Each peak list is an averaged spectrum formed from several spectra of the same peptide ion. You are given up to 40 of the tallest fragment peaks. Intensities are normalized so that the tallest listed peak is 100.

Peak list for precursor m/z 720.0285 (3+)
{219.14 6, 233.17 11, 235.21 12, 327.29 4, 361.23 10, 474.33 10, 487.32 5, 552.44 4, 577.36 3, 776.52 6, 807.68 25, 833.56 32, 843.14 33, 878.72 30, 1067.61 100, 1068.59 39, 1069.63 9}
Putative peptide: AAM(ox)IAAAFGGTLPHGVTGTNER - 0.90
Chemical formula: C92H148N28O30S
What each peak is: {"y7": 776.52, "y8": 833.56, "y10": 1067.61, "y16²⁺": 807.68, "y17²⁺": 843.14, "y18²⁺": 878.72, "b5": 474.33, "y10 iso1": 1068.59}

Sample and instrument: Species of origin: Zea mays. MS2 fragmentation method: HCD. Fragment tolerance: 0.5 m/z.